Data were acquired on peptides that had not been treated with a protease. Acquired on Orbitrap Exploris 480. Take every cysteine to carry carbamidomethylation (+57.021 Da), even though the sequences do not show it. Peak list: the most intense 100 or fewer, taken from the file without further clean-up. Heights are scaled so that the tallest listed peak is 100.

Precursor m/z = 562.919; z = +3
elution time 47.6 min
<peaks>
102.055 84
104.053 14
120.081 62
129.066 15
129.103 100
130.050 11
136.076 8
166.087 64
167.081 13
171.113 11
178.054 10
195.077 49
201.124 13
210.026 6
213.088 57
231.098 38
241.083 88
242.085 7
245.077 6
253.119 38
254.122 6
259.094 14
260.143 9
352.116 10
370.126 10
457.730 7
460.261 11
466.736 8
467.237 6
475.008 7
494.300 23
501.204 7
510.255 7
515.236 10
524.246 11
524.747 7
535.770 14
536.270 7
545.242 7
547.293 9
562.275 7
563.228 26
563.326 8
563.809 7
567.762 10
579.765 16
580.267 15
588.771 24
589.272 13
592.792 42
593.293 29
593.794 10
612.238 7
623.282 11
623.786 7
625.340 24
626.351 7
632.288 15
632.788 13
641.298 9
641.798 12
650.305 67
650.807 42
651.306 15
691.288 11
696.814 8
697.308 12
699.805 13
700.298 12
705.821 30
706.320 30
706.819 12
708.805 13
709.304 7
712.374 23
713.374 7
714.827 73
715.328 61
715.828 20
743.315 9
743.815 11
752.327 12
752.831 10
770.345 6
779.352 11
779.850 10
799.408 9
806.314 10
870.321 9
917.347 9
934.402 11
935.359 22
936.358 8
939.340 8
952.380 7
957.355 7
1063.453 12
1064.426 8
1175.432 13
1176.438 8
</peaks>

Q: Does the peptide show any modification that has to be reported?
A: No modifications to list.

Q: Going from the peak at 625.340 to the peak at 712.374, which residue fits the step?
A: The residue matching the gap of 87.034 is serine (S), residue mass 87.032.

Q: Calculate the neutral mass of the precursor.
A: With 1.00728 as the proton mass, (m/z − 1.00728) × 3 = 1685.735 Da.

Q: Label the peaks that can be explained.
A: 166.087: y1 +F, 253.119: y2 +S, 494.300: y4 +KL, 625.340: y5 +M, 712.374: y6 +S, 799.408: y7 +S, 535.770: y9^2+ +RD, 592.792: y10^2+ +N, 650.305: y11^2+ +D, 714.827: y12^2+ +E, 779.352: y13^2+ +E, 259.094: b2 +EE, 641.298: y11-H2O^2+, 641.798: y11-NH3^2+, 705.821: y12-H2O^2+, 706.320: y12-NH3^2+, 770.345: y13-H2O^2+, 241.083: b2-H2O, 370.126: b3-H2O, 870.321: b7-H2O, 957.355: b8-H2O, 1175.432: b10-H2O, 708.805: b12-H2O^2+, 752.327: b13-H2O^2+, 102.055: a1, 231.098: a2, 201.124: internal LS, 245.077: internal ED, 260.143: internal MK, 460.261: internal SMKL, 501.204: internal DNRD, 104.053: M immonium, 120.081: F immonium, 242.085: b2-H2O M+1, 254.122: y2 M+1, 536.270: y9^2+ M+1, 593.293: y10^2+ M+1, 593.794: y10^2+ M+2, 650.807: y11^2+ M+1, 651.306: y11^2+ M+2, 706.819: y12-NH3^2+ M+1, 709.304: b12-H2O^2+ M+1, 713.374: y6 M+1, 715.328: y12^2+ M+1, 715.828: y12^2+ M+2, 752.831: b13-H2O^2+ M+1, 779.850: y13^2+ M+1, 1176.438: b10-H2O M+1

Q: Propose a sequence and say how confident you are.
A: EEEDNRDSSMKLSF
Reliability: secure, 99%

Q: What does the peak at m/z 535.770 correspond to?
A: The identity of the m/z 535.770 peak is y9^2+: the last 9 residues (RDSSMKLSF), charge 2+.

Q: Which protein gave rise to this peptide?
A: Chromogranin-A (CHGA, P10645), residues 363 to 376.

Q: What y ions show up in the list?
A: y1, y2, y4, y5, y6, y7, y9, y10, y11, y12 and y13.

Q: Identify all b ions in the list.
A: b2.